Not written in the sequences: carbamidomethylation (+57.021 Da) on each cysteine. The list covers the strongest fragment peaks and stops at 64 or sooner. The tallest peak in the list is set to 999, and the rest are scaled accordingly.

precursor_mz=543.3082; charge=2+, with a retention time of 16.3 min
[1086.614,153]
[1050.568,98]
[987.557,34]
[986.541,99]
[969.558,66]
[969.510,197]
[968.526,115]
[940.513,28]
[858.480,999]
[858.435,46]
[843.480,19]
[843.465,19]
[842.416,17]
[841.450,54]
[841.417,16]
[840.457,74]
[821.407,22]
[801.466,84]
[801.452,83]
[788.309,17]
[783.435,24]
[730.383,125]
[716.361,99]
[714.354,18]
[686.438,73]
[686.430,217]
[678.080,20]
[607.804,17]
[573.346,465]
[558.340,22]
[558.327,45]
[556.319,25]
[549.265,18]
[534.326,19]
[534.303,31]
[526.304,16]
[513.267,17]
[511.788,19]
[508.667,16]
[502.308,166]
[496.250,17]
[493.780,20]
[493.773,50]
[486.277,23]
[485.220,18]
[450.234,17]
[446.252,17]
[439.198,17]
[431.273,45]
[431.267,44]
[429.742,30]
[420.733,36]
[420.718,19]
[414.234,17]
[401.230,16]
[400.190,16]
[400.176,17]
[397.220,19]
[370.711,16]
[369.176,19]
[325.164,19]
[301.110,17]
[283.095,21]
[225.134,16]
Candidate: VQGDIAAQRK [almost certain]
Molecular formula: C45H80N16O15; Error: +2.7 ppm; Matched intensity: 65%; Backbone bonds with an ion: 7 of 9; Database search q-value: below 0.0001; Protein match: Peptide chain release factor 1 (prfA, A0A3M7TDR1); Organism: Chryseobacterium nematophagum; Precursor neutral mass: 1084.602 Da
Fragment matches: b4 (400.176), y7++ (401.230), y8-H2O++ (420.733), y8++ (429.742), y3 (431.273), y9++ (493.773), y4 (502.308), b5 (513.267), parent-H2O++ (534.303), y5-NH3 (556.319), y5 (573.346), y6 (686.430), y7-H2O (783.435), y7 (801.452), y8-H2O (840.457), y8-NH3 (841.450), y8 (858.480), y9-H2O (968.526), y9-NH3 (969.510), y9 (986.541)

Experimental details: The sample under study is from Chryseobacterium nematophagum. Sample details: material: culture supernatant (secreted proteins); time: overnight culture; extract: TCA precipitation. Proteolysis was carried out with trypsin. Instrument: timsTOF HT.